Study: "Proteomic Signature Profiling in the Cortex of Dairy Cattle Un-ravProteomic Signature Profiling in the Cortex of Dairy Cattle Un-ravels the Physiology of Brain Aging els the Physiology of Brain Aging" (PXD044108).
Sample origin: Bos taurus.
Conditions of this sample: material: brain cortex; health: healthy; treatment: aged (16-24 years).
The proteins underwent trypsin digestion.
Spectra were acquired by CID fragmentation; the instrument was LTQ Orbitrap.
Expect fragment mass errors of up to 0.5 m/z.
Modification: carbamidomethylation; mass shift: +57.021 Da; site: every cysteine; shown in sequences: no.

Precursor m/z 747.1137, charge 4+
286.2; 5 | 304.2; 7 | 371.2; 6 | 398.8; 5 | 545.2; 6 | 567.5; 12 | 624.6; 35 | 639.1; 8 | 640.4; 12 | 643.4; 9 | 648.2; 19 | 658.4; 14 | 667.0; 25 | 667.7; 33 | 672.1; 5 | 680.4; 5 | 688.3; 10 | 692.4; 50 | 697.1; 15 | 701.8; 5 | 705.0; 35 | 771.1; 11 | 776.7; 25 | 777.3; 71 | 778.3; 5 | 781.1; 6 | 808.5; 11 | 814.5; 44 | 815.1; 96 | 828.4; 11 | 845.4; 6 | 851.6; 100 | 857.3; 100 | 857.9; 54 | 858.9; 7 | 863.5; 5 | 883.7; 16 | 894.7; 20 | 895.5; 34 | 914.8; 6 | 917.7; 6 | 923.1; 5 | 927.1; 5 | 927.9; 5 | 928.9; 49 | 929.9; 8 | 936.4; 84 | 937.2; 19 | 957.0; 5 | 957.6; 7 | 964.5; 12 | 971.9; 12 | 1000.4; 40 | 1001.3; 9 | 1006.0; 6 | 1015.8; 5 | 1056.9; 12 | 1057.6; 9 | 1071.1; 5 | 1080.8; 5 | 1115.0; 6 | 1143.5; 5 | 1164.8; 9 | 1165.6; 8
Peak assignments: 567.5 -> y5, 828.4 -> y7 +TC, 936.4 -> y16²⁺, 624.6 -> y16³⁺, 971.9 -> y17²⁺ +A, 648.2 -> y17³⁺, 1000.4 -> y18²⁺ +G, 1056.9 -> y19²⁺ +L, 705.0 -> y19³⁺, 1164.8 -> y21²⁺ +TD, 776.7 -> y21³⁺, 814.5 -> y22³⁺ +I, 857.3 -> y23³⁺ +Q, 928.9 -> y25³⁺ +TL, 304.2 -> b3 +SDT, 545.2 -> b5 +LQ, 658.4 -> b6 +I, 286.2 -> b3-H2O, 640.4 -> b6-H2O, 1006.0 -> b19-H2O²⁺, 667.0 -> y11²⁺ or y18³⁺
Hits:
1) SDTLQITDLGAPGVREEFVETCPGEHK - 0.99
Mods: only the fixed ones | Intensity explained: 44% | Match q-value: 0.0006 | From protein: Microtubule-associated protein (MAP2, F1MEW3) | Residues the ladder does not order: S1-D2, T7-D8, P12-E20, T21-C22, P23-K27